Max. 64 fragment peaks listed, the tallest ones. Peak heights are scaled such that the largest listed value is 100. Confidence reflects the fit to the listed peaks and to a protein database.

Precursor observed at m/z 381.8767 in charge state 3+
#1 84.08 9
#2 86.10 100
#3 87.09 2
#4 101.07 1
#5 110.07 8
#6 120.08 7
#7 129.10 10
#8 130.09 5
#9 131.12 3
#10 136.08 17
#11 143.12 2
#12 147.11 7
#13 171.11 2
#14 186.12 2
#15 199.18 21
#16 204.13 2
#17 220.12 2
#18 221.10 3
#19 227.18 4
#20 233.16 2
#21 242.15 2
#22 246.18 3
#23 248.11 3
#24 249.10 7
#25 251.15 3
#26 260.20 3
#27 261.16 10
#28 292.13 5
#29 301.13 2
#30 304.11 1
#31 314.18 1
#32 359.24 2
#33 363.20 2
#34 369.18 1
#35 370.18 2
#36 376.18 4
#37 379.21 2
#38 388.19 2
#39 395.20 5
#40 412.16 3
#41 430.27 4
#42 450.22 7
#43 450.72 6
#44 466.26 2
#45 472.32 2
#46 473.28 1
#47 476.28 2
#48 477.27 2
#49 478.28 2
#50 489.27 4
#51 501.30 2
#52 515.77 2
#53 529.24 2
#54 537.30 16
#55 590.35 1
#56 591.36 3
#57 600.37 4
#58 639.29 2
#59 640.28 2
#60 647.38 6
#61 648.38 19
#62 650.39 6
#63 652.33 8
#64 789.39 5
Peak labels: 147.11 [y1+ +K], 204.13 [y2+ +G], 261.16 [y3+ +G], 376.18 [y4+ +D], 489.27 [y5+ +L], 652.33 [y6+ +Y], 789.39 [y7+ +H], 395.20 [y7++], 515.77 [y9++ +LQ], 227.18 [b2+ +LL], 129.10 [y1-H2O+], 130.09 [y1-NH3+], 186.12 [y2-H2O+], 450.22 [y8-H2O++], 450.72 [y8-NH3++], 199.18 [a2+], 242.15 [internal LQ], 301.13 [internal HY], 379.21 [internal LQH], 529.24 [internal HYLD], 84.08 [K-NH3 immonium], 86.10 [L/I immonium], 101.07 [Q immonium], 110.07 [H immonium], 136.08 [Y immonium]
Match: LLQHYLDGGK [99%]
Chemical formula: C52H82N14O15; Calculated mass: 1142.6084 Da; Precursor error: -0.1 ppm; Explained intensity: 65%; Bond coverage: 9 of 9; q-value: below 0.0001; Precursor neutral mass: 1142.608 Da; Residues whose order the peaks leave open: none

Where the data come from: Organism of origin: Maribacter sp. MAR_2009_72. Protein digestion was performed with trypsin. The fragmentation method was HCD, and the measurements were made on Q Exactive HF.